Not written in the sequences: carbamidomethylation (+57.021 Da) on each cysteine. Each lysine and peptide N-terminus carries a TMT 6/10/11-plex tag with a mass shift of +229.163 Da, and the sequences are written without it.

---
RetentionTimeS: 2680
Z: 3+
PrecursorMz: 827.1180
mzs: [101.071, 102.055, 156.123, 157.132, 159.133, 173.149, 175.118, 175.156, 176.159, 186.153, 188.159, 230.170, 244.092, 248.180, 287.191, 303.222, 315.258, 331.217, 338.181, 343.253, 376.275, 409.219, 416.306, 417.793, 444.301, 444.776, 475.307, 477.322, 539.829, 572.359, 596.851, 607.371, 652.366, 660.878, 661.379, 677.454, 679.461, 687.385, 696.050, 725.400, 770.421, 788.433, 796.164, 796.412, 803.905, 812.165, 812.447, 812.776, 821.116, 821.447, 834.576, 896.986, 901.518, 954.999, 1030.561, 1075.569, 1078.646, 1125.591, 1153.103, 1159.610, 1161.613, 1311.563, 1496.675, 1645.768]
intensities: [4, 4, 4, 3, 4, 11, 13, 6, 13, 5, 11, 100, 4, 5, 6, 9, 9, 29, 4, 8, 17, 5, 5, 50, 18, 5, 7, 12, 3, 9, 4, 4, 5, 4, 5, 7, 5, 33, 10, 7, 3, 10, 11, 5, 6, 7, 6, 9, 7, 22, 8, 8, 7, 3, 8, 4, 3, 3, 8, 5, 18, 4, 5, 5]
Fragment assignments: {"y1": 376.275, "y2": 477.322, "y3": 834.576, "y3^2": 417.793, "y4^2": 475.307, "y5": 1078.646, "y5^2": 539.829, "y6^2": 596.851, "y7^2": 660.878, "y8^2": 725.400, "y11^2": 896.986, "b1": 331.217, "b2": 444.301, "b3": 572.359, "b4": 687.385, "b5": 788.433, "b6": 901.518, "b7": 1030.561, "b8": 1159.610, "b12": 1645.768, "y7-NH3^2": 652.366, "b5-H2O": 770.421, "a1": 303.222, "a2": 416.306, "prec-H2O^3": 821.116, "prec-NH3^3": 821.447, "QD internal": 244.092, "imm(Q)": 101.071, "imm(E)": 102.055, "whole tag": 230.170, "y7^2 13C": 661.379}
Possible identities:
  TIQDTLEEQNEDKTK: confident
Molecular formula: C97[13C]12H182N23[15N]3O38; Calculated mass: 2478.3422 Da; Cleavages seen: 14 of 14; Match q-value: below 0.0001; Protein match: DNA ligase 1 (Lig1, P37913); Organism: Mus musculus

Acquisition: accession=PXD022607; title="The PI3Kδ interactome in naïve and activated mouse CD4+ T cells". The sample was taken from Mus musculus. Experimental condition: material: CD4+ T cell blasts; extract: streptavidin affinity purification; mixed: p110δ-AviTag vs control pull-down, unstimulated vs TCR-stimulated. Digestion enzyme: trypsin. Instrument: Q Exactive Plus, HCD.